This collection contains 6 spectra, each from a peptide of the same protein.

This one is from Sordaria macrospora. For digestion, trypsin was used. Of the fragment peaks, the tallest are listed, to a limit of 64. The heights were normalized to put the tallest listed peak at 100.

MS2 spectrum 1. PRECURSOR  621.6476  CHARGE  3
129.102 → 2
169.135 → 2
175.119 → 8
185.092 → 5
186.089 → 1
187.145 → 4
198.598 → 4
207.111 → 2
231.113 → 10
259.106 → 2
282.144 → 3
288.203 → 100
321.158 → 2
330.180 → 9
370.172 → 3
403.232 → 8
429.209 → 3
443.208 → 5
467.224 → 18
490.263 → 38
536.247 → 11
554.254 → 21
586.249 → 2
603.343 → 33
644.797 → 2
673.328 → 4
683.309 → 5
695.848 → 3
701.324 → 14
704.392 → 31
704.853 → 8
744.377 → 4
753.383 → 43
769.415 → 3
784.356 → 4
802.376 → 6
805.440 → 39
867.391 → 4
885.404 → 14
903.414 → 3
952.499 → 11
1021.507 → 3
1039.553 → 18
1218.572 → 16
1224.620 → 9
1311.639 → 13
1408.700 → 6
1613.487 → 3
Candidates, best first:
#1 (-17.03)-QFVPPSGQSFTTLSDLR 99%
Fragment ions:
129.102 → 2 <unknown>
169.135 → 2 <unknown>
175.119 → 8 <y1+>
185.092 → 5 <internal PS>
186.089 → 1 <unknown>
187.145 → 4 <unknown>
198.598 → 4 <unknown>
207.111 → 2 <unknown>
231.113 → 10 <a2+>
259.106 → 2 <b2+>
282.144 → 3 <internal PPS>
288.203 → 100 <y2+>
321.158 → 2 <unknown>
330.180 → 9 <a3+>
370.172 → 3 <internal PSGQ>
403.232 → 8 <y3+>
429.209 → 3 <unknown>
443.208 → 5 <unknown>
467.224 → 18 <internal PPSGQ>
490.263 → 38 <y4+>
536.247 → 11 <unknown>
554.254 → 21 <internal PPSGQS>
586.249 → 2 <unknown>
603.343 → 33 <y5+>
644.797 → 2 <unknown>
673.328 → 4 <unknown>
683.309 → 5 <unknown>
695.848 → 3 <y13-H2O++>
701.324 → 14 <unknown>
704.392 → 31 <y6+>
704.853 → 8 <y13++>
744.377 → 4 <y14-H2O++>
753.383 → 43 <y14++>
769.415 → 3 <unknown>
784.356 → 4 <unknown>
802.376 → 6 <unknown>
805.440 → 39 <y7+>
867.391 → 4 <unknown>
885.404 → 14 <unknown>
903.414 → 3 <unknown>
952.499 → 11 <y8+>
1021.507 → 3 <unknown>
1039.553 → 18 <y9+>
1218.572 → 16 <unknown>
1224.620 → 9 <y11+>
1311.639 → 13 <y12+>
1408.700 → 6 <y13+>
1613.487 → 3 <unknown>

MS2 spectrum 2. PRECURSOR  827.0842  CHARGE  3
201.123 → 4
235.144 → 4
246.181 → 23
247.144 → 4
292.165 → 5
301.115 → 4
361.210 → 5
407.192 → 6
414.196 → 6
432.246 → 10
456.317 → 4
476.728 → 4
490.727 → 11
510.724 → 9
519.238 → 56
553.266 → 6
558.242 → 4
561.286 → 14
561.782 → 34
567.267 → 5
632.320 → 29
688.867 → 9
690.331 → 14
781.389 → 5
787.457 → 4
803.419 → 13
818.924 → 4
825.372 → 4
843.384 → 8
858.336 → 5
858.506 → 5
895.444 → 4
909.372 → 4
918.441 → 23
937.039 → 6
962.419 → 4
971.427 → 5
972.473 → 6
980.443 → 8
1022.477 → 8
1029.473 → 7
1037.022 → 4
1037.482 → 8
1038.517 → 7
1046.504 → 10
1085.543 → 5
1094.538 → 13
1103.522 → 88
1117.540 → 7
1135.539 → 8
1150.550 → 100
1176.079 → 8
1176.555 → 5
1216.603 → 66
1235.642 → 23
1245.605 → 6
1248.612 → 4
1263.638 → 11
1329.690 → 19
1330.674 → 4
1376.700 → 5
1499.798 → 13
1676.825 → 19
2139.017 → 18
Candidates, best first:
#1 KYDFTSTHGLILGQDIEEADVK 99%
Fragment ions:
201.123 → 4 <unknown>
235.144 → 4 <unknown>
246.181 → 23 <y2+>
247.144 → 4 <unknown>
292.165 → 5 <b2+>
301.115 → 4 <internal GQD>
361.210 → 5 <y3+>
407.192 → 6 <b3+>
414.196 → 6 <internal LGQD>
432.246 → 10 <y4+>
456.317 → 4 <unknown>
476.728 → 4 <unknown>
490.727 → 11 <b8++>
510.724 → 9 <b9-NH3++>
519.238 → 56 <b9++>
553.266 → 6 <unknown>
558.242 → 4 <unknown>
561.286 → 14 <y5+>
561.782 → 34 <unknown>
567.267 → 5 <b10-NH3++>
632.320 → 29 <b11++>
688.867 → 9 <b12++>
690.331 → 14 <y6+>
781.389 → 5 <unknown>
787.457 → 4 <unknown>
803.419 → 13 <y7+>
818.924 → 4 <y15++>
825.372 → 4 <b7-H2O+>
843.384 → 8 <b7+>
858.336 → 5 <unknown>
858.506 → 5 <unknown>
895.444 → 4 <b16++>
909.372 → 4 <unknown>
918.441 → 23 <y8+>
937.039 → 6 <unknown>
962.419 → 4 <unknown>
971.427 → 5 <unknown>
972.473 → 6 <unknown>
980.443 → 8 <b8+>
1022.477 → 8 <unknown>
1029.473 → 7 <y9-NH3+>
1037.022 → 4 <y19++>
1037.482 → 8 <b9+>
1038.517 → 7 <unknown>
1046.504 → 10 <y9+>
1085.543 → 5 <y20-H2O++>
1094.538 → 13 <y20++>
1103.522 → 88 <y10+>
1117.540 → 7 <b20++>
1135.539 → 8 <unknown>
1150.550 → 100 <b10+>
1176.079 → 8 <y21++>
1176.555 → 5 <unknown>
1216.603 → 66 <y11+>
1235.642 → 23 <a11+>
1245.605 → 6 <b11-H2O+>
1248.612 → 4 <unknown>
1263.638 → 11 <b11+>
1329.690 → 19 <y12+>
1330.674 → 4 <unknown>
1376.700 → 5 <b12+>
1499.798 → 13 <y14+>
1676.825 → 19 <b15+>
2139.017 → 18 <unknown>

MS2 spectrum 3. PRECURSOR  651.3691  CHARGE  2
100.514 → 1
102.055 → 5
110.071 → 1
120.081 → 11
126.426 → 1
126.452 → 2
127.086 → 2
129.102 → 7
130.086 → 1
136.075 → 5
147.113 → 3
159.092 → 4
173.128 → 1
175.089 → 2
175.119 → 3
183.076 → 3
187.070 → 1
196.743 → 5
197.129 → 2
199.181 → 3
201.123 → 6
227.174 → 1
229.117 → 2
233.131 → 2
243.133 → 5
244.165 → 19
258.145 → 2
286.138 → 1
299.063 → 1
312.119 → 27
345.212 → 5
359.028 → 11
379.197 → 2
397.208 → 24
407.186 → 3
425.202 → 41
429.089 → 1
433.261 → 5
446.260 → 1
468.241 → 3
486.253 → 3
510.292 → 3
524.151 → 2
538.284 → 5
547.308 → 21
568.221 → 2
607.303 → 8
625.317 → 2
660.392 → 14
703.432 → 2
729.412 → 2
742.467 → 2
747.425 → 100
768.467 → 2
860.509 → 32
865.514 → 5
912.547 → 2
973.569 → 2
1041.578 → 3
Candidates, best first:
#1 QAELISITTTPK 99%
Fragment ions:
100.514 → 1 <unknown>
102.055 → 5 <E immonium>
110.071 → 1 <unknown>
120.081 → 11 <unknown>
126.426 → 1 <unknown>
126.452 → 2 <unknown>
127.086 → 2 <unknown>
129.102 → 7 <y1-H2O+>
130.086 → 1 <y1-NH3+>
136.075 → 5 <unknown>
147.113 → 3 <y1+>
159.092 → 4 <unknown>
173.128 → 1 <internal IS-CO>
175.089 → 2 <unknown>
175.119 → 3 <unknown>
183.076 → 3 <b2-NH3+>
187.070 → 1 <unknown>
196.743 → 5 <unknown>
197.129 → 2 <unknown>
199.181 → 3 <internal LI-CO>
201.123 → 6 <internal IS>
227.174 → 1 <internal LI>
229.117 → 2 <unknown>
233.131 → 2 <unknown>
243.133 → 5 <internal EL>
244.165 → 19 <y2+>
258.145 → 2 <unknown>
286.138 → 1 <unknown>
299.063 → 1 <unknown>
312.119 → 27 <b3-NH3+>
345.212 → 5 <y3+>
359.028 → 11 <unknown>
379.197 → 2 <unknown>
397.208 → 24 <unknown>
407.186 → 3 <unknown>
425.202 → 41 <b4-NH3+>
429.089 → 1 <unknown>
433.261 → 5 <unknown>
446.260 → 1 <y4+>
468.241 → 3 <unknown>
486.253 → 3 <unknown>
510.292 → 3 <unknown>
524.151 → 2 <unknown>
538.284 → 5 <b5-NH3+>
547.308 → 21 <y5+>
568.221 → 2 <unknown>
607.303 → 8 <unknown>
625.317 → 2 <b6-NH3+>
660.392 → 14 <y6+>
703.432 → 2 <unknown>
729.412 → 2 <y7-H2O+>
742.467 → 2 <unknown>
747.425 → 100 <y7+>
768.467 → 2 <unknown>
860.509 → 32 <y8+>
865.514 → 5 <unknown>
912.547 → 2 <unknown>
973.569 → 2 <unknown>
1041.578 → 3 <unknown>

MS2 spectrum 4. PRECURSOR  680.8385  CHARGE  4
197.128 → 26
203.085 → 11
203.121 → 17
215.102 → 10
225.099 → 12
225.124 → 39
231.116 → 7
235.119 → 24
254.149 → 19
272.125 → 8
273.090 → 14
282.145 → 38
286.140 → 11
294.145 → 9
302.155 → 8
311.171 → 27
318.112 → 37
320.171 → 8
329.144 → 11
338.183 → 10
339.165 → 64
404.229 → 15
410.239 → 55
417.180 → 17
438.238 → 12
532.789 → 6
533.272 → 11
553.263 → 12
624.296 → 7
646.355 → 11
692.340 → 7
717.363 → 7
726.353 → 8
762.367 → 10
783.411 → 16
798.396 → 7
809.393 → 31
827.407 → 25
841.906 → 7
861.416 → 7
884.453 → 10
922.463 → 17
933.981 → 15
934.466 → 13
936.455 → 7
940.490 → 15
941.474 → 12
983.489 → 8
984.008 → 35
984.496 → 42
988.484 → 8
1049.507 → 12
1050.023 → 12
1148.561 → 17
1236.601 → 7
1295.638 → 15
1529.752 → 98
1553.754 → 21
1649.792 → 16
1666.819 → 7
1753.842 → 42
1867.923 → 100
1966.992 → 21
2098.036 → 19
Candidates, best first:
#1 (-17.03)-QLGGVDAMVISHPHFYTTHLEWAK 99%
Fragment ions:
197.128 → 26 <a2+>
203.085 → 11 <internal AM>
203.121 → 17 <internal MV-CO>
215.102 → 10 <internal VD>
225.099 → 12 <internal SH>
225.124 → 39 <b2+>
231.116 → 7 <internal MV>
235.119 → 24 <internal HP>
254.149 → 19 <a3+>
272.125 → 8 <internal GVD>
273.090 → 14 <unknown>
282.145 → 38 <b3+>
286.140 → 11 <internal VDA>
294.145 → 9 <unknown>
302.155 → 8 <internal AMV>
311.171 → 27 <a4+>
318.112 → 37 <internal DAM>
320.171 → 8 <internal ISH-H2O>
329.144 → 11 <internal GGVD>
338.183 → 10 <internal ISH>
339.165 → 64 <b4+>
404.229 → 15 <y3+>
410.239 → 55 <a5+>
417.180 → 17 <internal VDAM>
438.238 → 12 <b5+>
532.789 → 6 <unknown>
533.272 → 11 <y4+>
553.263 → 12 <b6+>
624.296 → 7 <b7+>
646.355 → 11 <y5+>
692.340 → 7 <b19+++>
717.363 → 7 <unknown>
726.353 → 8 <unknown>
762.367 → 10 <unknown>
783.411 → 16 <y6+>
798.396 → 7 <unknown>
809.393 → 31 <unknown>
827.407 → 25 <unknown>
841.906 → 7 <unknown>
861.416 → 7 <unknown>
884.453 → 10 <y7+>
922.463 → 17 <unknown>
933.981 → 15 <y15++>
934.466 → 13 <unknown>
936.455 → 7 <unknown>
940.490 → 15 <unknown>
941.474 → 12 <unknown>
983.489 → 8 <y16++>
984.008 → 35 <unknown>
984.496 → 42 <unknown>
988.484 → 8 <unknown>
1049.507 → 12 <unknown>
1050.023 → 12 <unknown>
1148.561 → 17 <y9+>
1236.601 → 7 <unknown>
1295.638 → 15 <y10+>
1529.752 → 98 <y12+>
1553.754 → 21 <unknown>
1649.792 → 16 <y13-NH3+>
1666.819 → 7 <y13+>
1753.842 → 42 <y14+>
1867.923 → 100 <unknown>
1966.992 → 21 <unknown>
2098.036 → 19 <unknown>
Probably co-isolated: VIHDNFTIVEGLM(+15.99)TTVHSYTATQK/4 at m/z 681.09, with b6+ 726.353, y7+ 798.396, b7+ 827.407, b8+ 940.490, y14+ 1553.754

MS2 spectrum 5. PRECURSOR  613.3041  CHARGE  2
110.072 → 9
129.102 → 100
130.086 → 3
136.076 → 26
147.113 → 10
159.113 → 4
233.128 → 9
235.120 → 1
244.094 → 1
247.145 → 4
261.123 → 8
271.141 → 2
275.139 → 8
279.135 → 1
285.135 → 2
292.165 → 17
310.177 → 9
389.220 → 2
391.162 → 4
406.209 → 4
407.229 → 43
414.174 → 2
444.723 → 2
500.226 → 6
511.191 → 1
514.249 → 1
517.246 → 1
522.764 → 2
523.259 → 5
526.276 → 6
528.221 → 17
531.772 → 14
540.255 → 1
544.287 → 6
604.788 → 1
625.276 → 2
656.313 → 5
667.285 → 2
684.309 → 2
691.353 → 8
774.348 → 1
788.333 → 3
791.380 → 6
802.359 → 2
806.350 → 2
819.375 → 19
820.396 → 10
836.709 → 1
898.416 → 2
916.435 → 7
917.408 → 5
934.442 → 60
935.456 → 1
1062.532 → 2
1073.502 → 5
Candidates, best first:
#1 YKNEFHPYK 99%
Fragment ions:
110.072 → 9 <H immonium>
129.102 → 100 <y1-H2O+>
130.086 → 3 <y1-NH3+>
136.076 → 26 <Y immonium>
147.113 → 10 <y1+>
159.113 → 4 <unknown>
233.128 → 9 <internal PY-CO>
235.120 → 1 <internal HP>
244.094 → 1 <internal NE>
247.145 → 4 <unknown>
261.123 → 8 <internal PY>
271.141 → 2 <unknown>
275.139 → 8 <b2-NH3+>
279.135 → 1 <unknown>
285.135 → 2 <internal FH>
292.165 → 17 <b2+>
310.177 → 9 <y2+>
389.220 → 2 <y3-H2O+>
391.162 → 4 <internal NEF>
406.209 → 4 <b3+>
407.229 → 43 <y3+>
414.174 → 2 <internal EFH>
444.723 → 2 <unknown>
500.226 → 6 <unknown>
511.191 → 1 <unknown>
514.249 → 1 <unknown>
517.246 → 1 <b4-H2O+>
522.764 → 2 <y8-H2O++>
523.259 → 5 <y8-NH3++>
526.276 → 6 <y4-H2O+>
528.221 → 17 <internal NEFH>
531.772 → 14 <y8++>
540.255 → 1 <b8++>
544.287 → 6 <y4+>
604.788 → 1 <prec-NH3++>
625.276 → 2 <unknown>
656.313 → 5 <unknown>
667.285 → 2 <unknown>
684.309 → 2 <unknown>
691.353 → 8 <y5+>
774.348 → 1 <unknown>
788.333 → 3 <unknown>
791.380 → 6 <a6+>
802.359 → 2 <b6-NH3+>
806.350 → 2 <unknown>
819.375 → 19 <b6+>
820.396 → 10 <y6+>
836.709 → 1 <unknown>
898.416 → 2 <b7-H2O+>
916.435 → 7 <b7+>
917.408 → 5 <y7-NH3+>
934.442 → 60 <y7+>
935.456 → 1 <unknown>
1062.532 → 2 <y8+>
1073.502 → 5 <unknown>

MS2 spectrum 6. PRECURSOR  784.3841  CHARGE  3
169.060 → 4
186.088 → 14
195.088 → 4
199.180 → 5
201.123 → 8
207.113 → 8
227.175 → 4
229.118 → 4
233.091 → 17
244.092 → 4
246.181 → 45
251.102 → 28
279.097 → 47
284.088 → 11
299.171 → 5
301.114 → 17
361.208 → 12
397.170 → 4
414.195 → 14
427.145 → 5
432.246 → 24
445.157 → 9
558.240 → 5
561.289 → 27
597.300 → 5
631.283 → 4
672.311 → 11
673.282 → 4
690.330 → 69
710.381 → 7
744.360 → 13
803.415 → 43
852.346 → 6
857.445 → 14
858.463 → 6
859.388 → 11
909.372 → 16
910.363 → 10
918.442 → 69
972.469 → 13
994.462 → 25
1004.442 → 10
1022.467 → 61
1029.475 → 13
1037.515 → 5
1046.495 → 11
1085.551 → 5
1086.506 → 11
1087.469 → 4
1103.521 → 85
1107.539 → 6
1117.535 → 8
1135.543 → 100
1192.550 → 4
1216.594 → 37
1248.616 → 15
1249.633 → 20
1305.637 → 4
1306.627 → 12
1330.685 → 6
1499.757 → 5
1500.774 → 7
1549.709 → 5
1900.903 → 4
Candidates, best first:
#1 YDFTSTHGLILGQDIEEADVK 99%
Fragment ions:
169.060 → 4 <unknown>
186.088 → 14 <internal GQ>
195.088 → 4 <internal HG>
199.180 → 5 <internal LI-CO>
201.123 → 8 <internal DI-CO>
207.113 → 8 <unknown>
227.175 → 4 <internal LI>
229.118 → 4 <internal DI>
233.091 → 17 <unknown>
244.092 → 4 <internal QD>
246.181 → 45 <y2+>
251.102 → 28 <a2+>
279.097 → 47 <b2+>
284.088 → 11 <unknown>
299.171 → 5 <internal LGQ>
301.114 → 17 <internal GQD>
361.208 → 12 <y3+>
397.170 → 4 <unknown>
414.195 → 14 <internal LGQD>
427.145 → 5 <unknown>
432.246 → 24 <y4+>
445.157 → 9 <internal EEAD>
558.240 → 5 <unknown>
561.289 → 27 <y5+>
597.300 → 5 <unknown>
631.283 → 4 <unknown>
672.311 → 11 <y6-H2O+>
673.282 → 4 <unknown>
690.330 → 69 <y6+>
710.381 → 7 <unknown>
744.360 → 13 <unknown>
803.415 → 43 <y7+>
852.346 → 6 <b7+>
857.445 → 14 <unknown>
858.463 → 6 <unknown>
859.388 → 11 <unknown>
909.372 → 16 <b8+>
910.363 → 10 <unknown>
918.442 → 69 <y8+>
972.469 → 13 <unknown>
994.462 → 25 <a9+>
1004.442 → 10 <b9-H2O+>
1022.467 → 61 <b9+>
1029.475 → 13 <y9-NH3+>
1037.515 → 5 <unknown>
1046.495 → 11 <y9+>
1085.551 → 5 <unknown>
1086.506 → 11 <y10-NH3+>
1087.469 → 4 <unknown>
1103.521 → 85 <y10+>
1107.539 → 6 <a10+>
1117.535 → 8 <b10-H2O+>
1135.543 → 100 <b10+>
1192.550 → 4 <unknown>
1216.594 → 37 <y11+>
1248.616 → 15 <b11+>
1249.633 → 20 <unknown>
1305.637 → 4 <b12+>
1306.627 → 12 <unknown>
1330.685 → 6 <unknown>
1499.757 → 5 <unknown>
1500.774 → 7 <unknown>
1549.709 → 5 <unknown>
1900.903 → 4 <unknown>

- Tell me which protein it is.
  Metallo-beta-lactamase domain-containing protein (SMACR_05009, A0A8S9A6B3).

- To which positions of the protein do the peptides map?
  QFVPPSGQSFTTLSDLR (34-50), YKNEFHPYK (57-65), QAELISITTTPK (102-113), QLGGVDAMVISHPHFYTTHLEWAK (150-173), KYDFTSTHGLILGQDIEEADVK (301-322), YDFTSTHGLILGQDIEEADVK (302-322).

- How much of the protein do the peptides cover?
  24%, that is 84 of 348 residues.